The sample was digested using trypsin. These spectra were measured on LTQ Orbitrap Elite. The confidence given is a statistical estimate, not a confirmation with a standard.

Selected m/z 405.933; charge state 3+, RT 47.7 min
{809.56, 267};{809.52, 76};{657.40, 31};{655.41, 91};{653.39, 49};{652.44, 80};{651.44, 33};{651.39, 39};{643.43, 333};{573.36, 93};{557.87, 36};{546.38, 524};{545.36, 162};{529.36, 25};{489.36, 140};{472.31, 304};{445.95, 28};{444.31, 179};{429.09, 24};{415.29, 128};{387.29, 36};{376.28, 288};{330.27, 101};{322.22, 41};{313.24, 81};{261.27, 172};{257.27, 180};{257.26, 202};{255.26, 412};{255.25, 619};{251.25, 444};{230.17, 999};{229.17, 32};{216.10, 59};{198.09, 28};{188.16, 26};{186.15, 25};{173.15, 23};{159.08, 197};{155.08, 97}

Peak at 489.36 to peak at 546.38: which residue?
The separation is 57.02, consistent with glycine (G) at residue mass 57.02.

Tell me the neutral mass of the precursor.
1214.777 Da, found by subtracting 1.00728 from the m/z and multiplying the difference by 3.

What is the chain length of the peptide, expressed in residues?
Number of residues: 8.

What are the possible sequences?
TGGK(+229.16)PGLK(+229.16)
Match probability: 0.99

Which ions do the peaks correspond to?
y(1) 376.28
y(2) 489.36
y(3) 546.38
y(4) 643.43
y(4) 2+ 322.22
y(6) 2+ 529.36
y(7) 2+ 557.87
b(2) 159.08
b(3) 216.10
b(4) 573.36
b(3)-H2O 198.09
a(4) 545.36
int(GGK(+229.16)) 472.31
cleaved tag 230.17